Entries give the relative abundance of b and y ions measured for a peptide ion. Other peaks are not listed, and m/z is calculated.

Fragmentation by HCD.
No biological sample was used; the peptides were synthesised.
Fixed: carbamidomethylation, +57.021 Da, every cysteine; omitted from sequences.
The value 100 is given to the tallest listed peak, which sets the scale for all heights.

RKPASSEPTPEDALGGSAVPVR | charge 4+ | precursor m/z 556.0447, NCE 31
175.119 <7%> y1
186.124 <4%> y3++
235.658 <2%> y4++
274.187 <1%> y2
285.203 <2%> b2
314.692 <2%> y6++
371.240 <42%> y3
378.704 <4%> b7++
394.203 <2%> b11+++
427.230 <4%> b8++
428.256 <2%> y9++
432.546 <4%> b12+++
456.225 <5%> b13+++
470.309 <26%> y4
477.754 <37%> b9++
493.919 <2%> b14+++
512.927 <4%> b15+++
531.934 <1%> b16+++
541.346 <20%> y5
585.809 <1%> y12++
590.801 <9%> b11++
627.357 <1%> b6
628.378 <14%> y6
634.336 <4%> y13++
648.315 <74%> b12++
683.833 <100%> b13++
685.399 <30%> y7
733.386 <1%> y15++
740.376 <8%> b14++
742.421 <90%> y8
756.400 <11%> b7
768.886 <4%> b15++
797.397 <4%> b16++
797.907 <3%> y16++
840.913 <2%> b17++
841.423 <2%> y17++
855.505 <5%> y9
876.432 <4%> b18++
954.500 <10%> b9
1295.623 <1%> b12

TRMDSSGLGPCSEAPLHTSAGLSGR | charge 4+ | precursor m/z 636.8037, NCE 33
175.119 <6%> y1
232.140 <2%> y2
258.156 <2%> b2
319.172 <7%> y3
432.257 <3%> y4
443.230 <26%> y9++
453.211 <3%> b9++
489.278 <15%> y5
499.773 <3%> y10++
504.223 <14%> b4
514.916 <3%> y15+++
547.267 <35%> y16+++
548.299 <51%> y11++
560.315 <14%> y6
566.274 <5%> y17+++
583.817 <35%> y12++
591.255 <7%> b5
647.347 <39%> y7
648.339 <23%> y13++
678.288 <4%> b6
691.855 <60%> y14++
735.309 <100%> b7
748.395 <72%> y8
771.870 <44%> y15++
820.396 <87%> y16++
848.393 <53%> b8
848.907 <17%> y17++
885.454 <26%> y9
905.415 <80%> b9
949.430 <3%> b18++
998.538 <8%> y10
1095.591 <41%> y11
1166.628 <9%> y12
1295.670 <3%> y13
1382.702 <4%> y14

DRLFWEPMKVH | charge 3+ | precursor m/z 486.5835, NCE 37
156.077 <100%> y1
255.145 <10%> y2
272.135 <6%> b2
306.170 <8%> y5++
383.240 <5%> y3
385.219 <7%> b3
514.281 <6%> y4
532.288 <23%> b4
611.333 <11%> y5
718.367 <15%> b5
847.410 <4%> b6

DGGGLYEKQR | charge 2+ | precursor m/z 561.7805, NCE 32
173.056 <11%> b2
175.119 <24%> y1
230.077 <4%> b3
287.099 <22%> b4
303.178 <15%> y2
362.193 <12%> y5++
400.183 <15%> b5
418.735 <15%> y6++
431.272 <30%> y3
447.246 <16%> y7++
475.756 <32%> y8++
504.267 <78%> y9++
560.315 <45%> y4
723.378 <100%> y5
836.462 <19%> y6
893.484 <12%> y7
950.505 <12%> y8

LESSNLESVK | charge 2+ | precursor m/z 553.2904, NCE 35
147.113 <17%> y1
243.134 <58%> b2
246.181 <4%> y2
330.166 <6%> b3
333.213 <26%> y3
388.711 <1%> y7++
462.256 <18%> y4
531.241 <6%> b5
575.340 <10%> y5
689.383 <10%> y6
776.415 <16%> y7
863.447 <100%> y8
992.490 <24%> y9